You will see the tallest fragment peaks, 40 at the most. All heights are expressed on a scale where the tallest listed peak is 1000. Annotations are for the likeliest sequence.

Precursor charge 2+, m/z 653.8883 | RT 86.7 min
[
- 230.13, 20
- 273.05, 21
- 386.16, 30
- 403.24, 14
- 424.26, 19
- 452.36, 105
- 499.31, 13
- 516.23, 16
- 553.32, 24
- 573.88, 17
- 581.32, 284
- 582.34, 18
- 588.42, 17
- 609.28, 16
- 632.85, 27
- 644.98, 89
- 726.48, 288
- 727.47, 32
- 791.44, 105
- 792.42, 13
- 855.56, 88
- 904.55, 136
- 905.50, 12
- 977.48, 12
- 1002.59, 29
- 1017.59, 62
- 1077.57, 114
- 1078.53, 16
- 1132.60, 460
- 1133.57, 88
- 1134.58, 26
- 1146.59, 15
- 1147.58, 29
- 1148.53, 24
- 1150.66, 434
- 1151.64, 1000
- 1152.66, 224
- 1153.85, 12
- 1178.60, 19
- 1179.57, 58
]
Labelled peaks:
403.24	y3
726.48	y6
855.56	y7
452.36	b1
581.32	b2
791.44	b4
904.55	b5
1017.59	b6
1132.60	b7
273.05	y2-NH3
386.16	y3-NH3
424.26	a1
553.32	a2
644.98	p-H2O++
582.34	b2 isotope
727.47	y6 isotope
792.42	b4 isotope
905.50	b5 isotope
1133.57	b7 isotope
Candidate: (tmtpro)-FEPLLLDR [0.99]
Modified residues: a TMTpro tag on the N-terminus
Precursor error: +0.2 ppm
Matched intensity: 47%
Protein: Monooxygenase (KY5_6676, A0A291QJQ1)
Taxon: Streptomyces formicae
Measured neutral mass: 1305.762 Da
Residues the ladder does not order: P3-L4

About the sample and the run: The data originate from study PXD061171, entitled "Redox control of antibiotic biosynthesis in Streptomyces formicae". The origin of the sample is Streptomyces formicae. The sample: material: whole-cell biomass; medium: SFM agar; time: 5 days growth. Proteins were cut into peptides with trypsin. Mass spectrometer Orbitrap Eclipse, fragmentation CID. Fragment tolerance: 0.5 m/z.